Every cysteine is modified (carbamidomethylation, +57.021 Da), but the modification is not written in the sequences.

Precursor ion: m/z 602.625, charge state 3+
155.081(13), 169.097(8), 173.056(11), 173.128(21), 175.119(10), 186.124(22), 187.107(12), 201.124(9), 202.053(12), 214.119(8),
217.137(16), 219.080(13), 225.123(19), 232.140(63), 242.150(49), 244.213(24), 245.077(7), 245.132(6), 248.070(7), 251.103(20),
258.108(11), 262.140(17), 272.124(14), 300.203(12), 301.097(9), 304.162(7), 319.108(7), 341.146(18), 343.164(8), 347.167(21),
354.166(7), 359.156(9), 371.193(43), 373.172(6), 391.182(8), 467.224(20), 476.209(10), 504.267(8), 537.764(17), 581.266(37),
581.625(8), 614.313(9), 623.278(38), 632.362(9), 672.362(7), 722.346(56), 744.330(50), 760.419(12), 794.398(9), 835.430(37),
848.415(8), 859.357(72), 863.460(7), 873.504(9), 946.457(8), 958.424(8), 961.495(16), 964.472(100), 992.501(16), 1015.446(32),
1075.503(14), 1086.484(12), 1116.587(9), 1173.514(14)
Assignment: AM[Oxidation]EDVQNEIQKIEDK [90%]
PTMs: oxidation on M2
Elemental formula: C74H124N20O30S
Monoisotopic mass: 1804.8513 Da
Matched intensity: 11%
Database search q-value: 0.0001
Source protein: Calcium-regulated actin-bundling protein C-terminal domain-containing protein (EHI_189930, C4M711)
Residues: 123-137
Neutral mass: 1804.853 Da
Stretches of unproven order: A1-M2, E3-D4, V5-Q6, N7-E8, D14-K15
Peak annotations:
* 262.140 = y2
* 391.182 = y3
* 504.267 = y4
* 632.362 = y5
* 760.419 = y6
* 873.504 = y7
* 1116.587 = y9
* 672.362 = y11^2
* 794.398 = y13^2
* 219.080 = b2
* 373.172 = y3-H2O
* 614.313 = y10-NH3^2
* 155.081 = b2-CH4SO
Another precursor seems to contribute: GDVSICSAGVDYNYRE [z=3] - b2 173.056, b3 272.124, y2 304.162, b4 359.156, y3 467.224, y4 581.266, y5 744.330, y6 859.357, y7 958.424, y8 1015.446, y9 1086.484, y10 1173.514

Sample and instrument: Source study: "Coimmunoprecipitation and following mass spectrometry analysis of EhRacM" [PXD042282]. The sample derives from Entamoeba histolytica HM-1:IMSS. Experimental condition: strain: HM-1:IMSS; material: trophozoites; genotype: empty vector (pEhEx-HA mock); treatment: DSP crosslinking; medium: BIS medium; extract: anti-HA co-immunoprecipitation eluate. Protein digestion was performed with trypsin. MS used: Orbitrap Fusion Lumos.